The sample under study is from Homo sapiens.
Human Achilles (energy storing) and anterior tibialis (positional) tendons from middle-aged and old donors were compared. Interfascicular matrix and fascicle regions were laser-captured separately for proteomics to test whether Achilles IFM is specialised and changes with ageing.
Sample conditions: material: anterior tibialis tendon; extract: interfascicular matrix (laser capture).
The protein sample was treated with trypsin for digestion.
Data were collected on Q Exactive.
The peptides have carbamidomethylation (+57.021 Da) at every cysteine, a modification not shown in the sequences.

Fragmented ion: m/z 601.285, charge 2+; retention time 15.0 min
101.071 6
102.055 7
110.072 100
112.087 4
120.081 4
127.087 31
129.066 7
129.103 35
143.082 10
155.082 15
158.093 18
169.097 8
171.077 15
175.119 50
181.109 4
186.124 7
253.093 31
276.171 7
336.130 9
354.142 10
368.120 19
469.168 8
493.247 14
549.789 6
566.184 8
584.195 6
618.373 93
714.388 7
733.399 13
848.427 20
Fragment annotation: {"175.12": "y1", "618.37": "y5", "733.40": "y6", "848.43": "y7", "493.25": "y8++", "354.14": "b3", "469.17": "b4", "584.20": "b5", "158.09": "y1-NH3", "336.13": "b3-H2O", "566.18": "b5-H2O", "169.10": "internal PA", "253.09": "internal DH", "276.17": "internal FK", "368.12": "internal DHD", "110.07": "imm H", "112.09": "imm R-NH3", "120.08": "imm F"}
Candidate: TDHDDPAFKR (confidence 99%)
PTMs: none | Calculated monoisotopic mass: 1200.5523 Da | Intensity explained: 74% | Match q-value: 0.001 | Order taken from the database: T1-D2, P6-K9